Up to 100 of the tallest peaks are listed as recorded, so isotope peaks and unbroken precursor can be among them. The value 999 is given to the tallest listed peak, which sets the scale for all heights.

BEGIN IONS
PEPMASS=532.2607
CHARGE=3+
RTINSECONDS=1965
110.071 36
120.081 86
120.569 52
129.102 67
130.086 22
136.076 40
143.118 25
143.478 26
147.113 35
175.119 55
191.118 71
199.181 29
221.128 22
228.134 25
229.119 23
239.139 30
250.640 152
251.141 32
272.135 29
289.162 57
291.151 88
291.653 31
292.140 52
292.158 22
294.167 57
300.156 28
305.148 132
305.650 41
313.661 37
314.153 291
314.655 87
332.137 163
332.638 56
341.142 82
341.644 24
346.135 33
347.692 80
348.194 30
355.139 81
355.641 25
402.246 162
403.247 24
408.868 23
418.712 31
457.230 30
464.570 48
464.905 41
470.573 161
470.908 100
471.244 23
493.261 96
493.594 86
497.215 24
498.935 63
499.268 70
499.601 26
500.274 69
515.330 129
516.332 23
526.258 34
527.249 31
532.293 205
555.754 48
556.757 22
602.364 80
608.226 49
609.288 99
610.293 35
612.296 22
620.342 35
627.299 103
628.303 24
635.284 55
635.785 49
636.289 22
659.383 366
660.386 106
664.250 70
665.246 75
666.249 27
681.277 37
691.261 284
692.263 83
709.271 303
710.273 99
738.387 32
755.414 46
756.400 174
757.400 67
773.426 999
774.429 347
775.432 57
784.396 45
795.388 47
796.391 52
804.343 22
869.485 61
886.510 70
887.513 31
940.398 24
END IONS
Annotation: 175.12 (y1+ +R), 289.16 (y2+ +N), 402.25 (y3+ +L), 515.33 (y4+ +I), 602.36 (y5+ +S), 659.38 (y6+ +G), 773.43 (y7+ +N), 886.51 (y8+ +L), 294.17 (b2+ +HR), 457.23 (b3+ +Y), 229.12 (b3++), 608.23 (b4+ +C[Trioxidation]), 709.27 (b5+ +T), 355.14 (b5++), 497.22 (b8++ +LNG), 272.14 (y2-NH3+), 755.41 (y7-H2O+), 756.40 (y7-NH3+), 869.49 (y8-NH3+), 691.26 (b5-H2O+), 346.14 (b5-H2O++), 804.34 (b6-H2O+), 681.28 (a5+), 526.26 (precursor-H2O+++), 228.13 (LN internal), 110.07 (imm. H), 136.08 (imm. Y), 355.64 (b5++ iso1), 403.25 (y3+ iso1), 516.33 (y4+ iso1), 660.39 (y6+ iso1), 692.26 (b5-H2O+ iso1), 710.27 (b5+ iso1), 757.40 (y7-NH3+ iso1), 774.43 (y7+ iso1), 775.43 (y7+ iso2), 887.51 (y8+ iso1)
Top hit: HRYC[Trioxidation]TLNGSILNR
Confidence: 90%
Theoretical neutral mass: 1593.7682 Da
Precursor mass error: -4.9 ppm
Matched intensity: 52%
Backbone bonds with an ion: 11 of 12
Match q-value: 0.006
Protein match: Chromosome condensation protein dpy-27 (dpy-27, P48996)
Taxon: Caenorhabditis elegans
Measured neutral mass: 1593.760 Da
Residues whose order the peaks leave open: H1-R2

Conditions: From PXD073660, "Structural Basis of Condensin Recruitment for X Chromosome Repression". Material from Caenorhabditis elegans was analysed. The enzyme used for digestion was trypsin. Source instrument: Orbitrap Ascend.